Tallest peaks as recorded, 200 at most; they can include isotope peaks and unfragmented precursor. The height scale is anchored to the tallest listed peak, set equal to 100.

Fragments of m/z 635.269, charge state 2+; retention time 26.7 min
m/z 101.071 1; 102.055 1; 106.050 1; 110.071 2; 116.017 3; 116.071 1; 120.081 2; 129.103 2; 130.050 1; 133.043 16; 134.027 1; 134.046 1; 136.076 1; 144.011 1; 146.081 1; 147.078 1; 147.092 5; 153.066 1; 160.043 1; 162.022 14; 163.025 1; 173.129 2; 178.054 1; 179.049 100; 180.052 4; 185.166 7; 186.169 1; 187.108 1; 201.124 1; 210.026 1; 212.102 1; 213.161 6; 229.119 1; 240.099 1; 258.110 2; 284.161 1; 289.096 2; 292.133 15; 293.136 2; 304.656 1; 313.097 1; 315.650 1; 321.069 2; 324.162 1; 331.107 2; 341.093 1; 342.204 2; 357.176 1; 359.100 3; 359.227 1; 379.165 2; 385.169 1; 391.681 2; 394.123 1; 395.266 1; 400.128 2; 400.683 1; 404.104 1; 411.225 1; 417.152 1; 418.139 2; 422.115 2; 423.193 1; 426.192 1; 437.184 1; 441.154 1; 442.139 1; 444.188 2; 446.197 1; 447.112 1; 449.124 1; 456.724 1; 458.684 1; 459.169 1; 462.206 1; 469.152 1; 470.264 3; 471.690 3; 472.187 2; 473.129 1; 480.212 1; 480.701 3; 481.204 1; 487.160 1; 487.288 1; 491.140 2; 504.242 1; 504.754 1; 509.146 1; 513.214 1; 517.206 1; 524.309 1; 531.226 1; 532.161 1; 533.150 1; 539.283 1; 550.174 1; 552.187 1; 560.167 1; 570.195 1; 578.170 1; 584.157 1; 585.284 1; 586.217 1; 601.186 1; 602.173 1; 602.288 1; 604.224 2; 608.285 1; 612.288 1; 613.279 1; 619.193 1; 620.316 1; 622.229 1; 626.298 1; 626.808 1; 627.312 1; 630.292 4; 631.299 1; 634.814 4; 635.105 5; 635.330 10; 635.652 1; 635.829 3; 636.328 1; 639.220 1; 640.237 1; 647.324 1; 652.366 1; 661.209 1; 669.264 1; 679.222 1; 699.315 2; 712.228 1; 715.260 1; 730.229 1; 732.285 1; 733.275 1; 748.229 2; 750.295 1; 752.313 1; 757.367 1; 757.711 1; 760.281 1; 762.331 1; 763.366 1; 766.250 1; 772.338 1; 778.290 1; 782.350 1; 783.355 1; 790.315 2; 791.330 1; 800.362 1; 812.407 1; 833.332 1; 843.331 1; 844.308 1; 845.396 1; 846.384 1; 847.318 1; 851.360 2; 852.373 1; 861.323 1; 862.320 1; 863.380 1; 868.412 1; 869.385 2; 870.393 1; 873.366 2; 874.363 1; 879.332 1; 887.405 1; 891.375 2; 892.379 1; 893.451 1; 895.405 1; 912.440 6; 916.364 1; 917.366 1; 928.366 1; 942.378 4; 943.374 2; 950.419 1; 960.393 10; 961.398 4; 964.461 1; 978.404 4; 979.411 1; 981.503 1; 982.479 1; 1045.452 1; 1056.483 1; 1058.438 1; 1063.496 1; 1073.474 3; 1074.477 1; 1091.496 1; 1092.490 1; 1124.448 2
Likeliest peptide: IVEQC(+57.02)C(+57.02)TSIC(+57.02)
How sure: very high, 99%
Modifications: carbamidomethylation on C5, carbamidomethylation on C6 and carbamidomethylation on C10
Fragment annotation: 179.049 (y_1), 292.133 (y_2), 379.165 (y_3), 480.212 (y_4), 640.237 (y_5), 213.161 (b_2), 342.204 (b_3), 470.264 (b_4), 630.292 (b_5), 790.315 (b_6), 891.375 (b_7), 978.404 (b_8), 1091.496 (b_9), 462.206 (y_4-H2O), 622.229 (y_5-H2O), 612.288 (b_5-H2O), 873.366 (b_7-H2O), 960.393 (b_8-H2O), 1073.474 (b_9-H2O), 185.166 (a_2), 762.331 (a_6), 863.380 (a_7), 1063.496 (a_9), 173.129 (internal-SI-CO), 201.124 (internal-SI), 229.119 (internal-VE), 240.099 (internal-EQ-H2O), 258.110 (internal-EQ), 289.096 (internal-QC(+57.02)), 321.069 (internal-C(+57.02)C(+57.02)), 357.176 (internal-VEQ), 400.128 (internal-EQC(+57.02)-H2O), 404.104 (internal-C(+57.02)C(+57.02)T-H2O), 418.139 (internal-EQC(+57.02)), 422.115 (internal-C(+57.02)C(+57.02)T), 509.146 (internal-C(+57.02)C(+57.02)TS), 517.206 (internal-VEQC(+57.02)), 550.174 (internal-QC(+57.02)C(+57.02)T), 578.170 (internal-EQC(+57.02)C(+57.02)), 101.071 (imm Q), 102.055 (imm E), 133.043 (imm C(cam)), 134.046 (imm C(cam) 13C), 180.052 (y_1 13C), 186.169 (a_2 13C), 293.136 (y_2 13C), 631.299 (b_5 13C), 874.363 (b_7-H2O 13C), 892.379 (b_7 13C), 961.398 (b_8-H2O 13C), 979.411 (b_8 13C), 1074.477 (b_9-H2O 13C), 1092.490 (b_9 13C)

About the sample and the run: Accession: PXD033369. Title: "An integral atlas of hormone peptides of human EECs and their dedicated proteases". The analysed material came from Homo sapiens. Experimental condition: genotype: wild type. Prep note: protease digestion skipped. The experiment used Orbitrap Exploris 480 as its mass spectrometer.